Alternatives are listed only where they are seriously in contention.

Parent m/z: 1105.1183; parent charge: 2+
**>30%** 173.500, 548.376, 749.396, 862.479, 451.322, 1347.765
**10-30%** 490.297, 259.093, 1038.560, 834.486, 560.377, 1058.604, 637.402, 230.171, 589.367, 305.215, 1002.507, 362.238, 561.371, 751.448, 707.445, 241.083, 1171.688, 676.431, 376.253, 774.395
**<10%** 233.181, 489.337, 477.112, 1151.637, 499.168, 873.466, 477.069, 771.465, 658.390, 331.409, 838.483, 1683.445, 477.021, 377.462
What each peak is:
y1 451.322
y2 637.402
y3 751.448
y6 1038.560
y7 1151.637
y9 1347.765
b1 362.238
b2 490.297
b3 589.367
b4 749.396
b5 862.479
b7 1058.604
b8 1171.688
a3 561.371
a5 834.486
cleaved tag 305.215
Interpretation: [TMTpro]-GQVC[Carbamidomethyl]LPVISAENWK[TMTpro] (prob. 0.99)
Modifications: a TMTpro tag on the N-terminus, carbamidomethylation on C4 and a TMTpro tag on K14 | Formula: C87[13C]14H163N21[15N]4O27S | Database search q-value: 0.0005 | Species: Mus musculus | Precursor neutral mass: 2208.222 Da | Order not shown by the fragments: P6-V7, S9-E11

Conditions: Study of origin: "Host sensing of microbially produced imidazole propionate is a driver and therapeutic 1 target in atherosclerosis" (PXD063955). Derived from Mus musculus. The peptides come from proteins digested with trypsin. MS2 spectra: HCD, acquired on Orbitrap Fusion.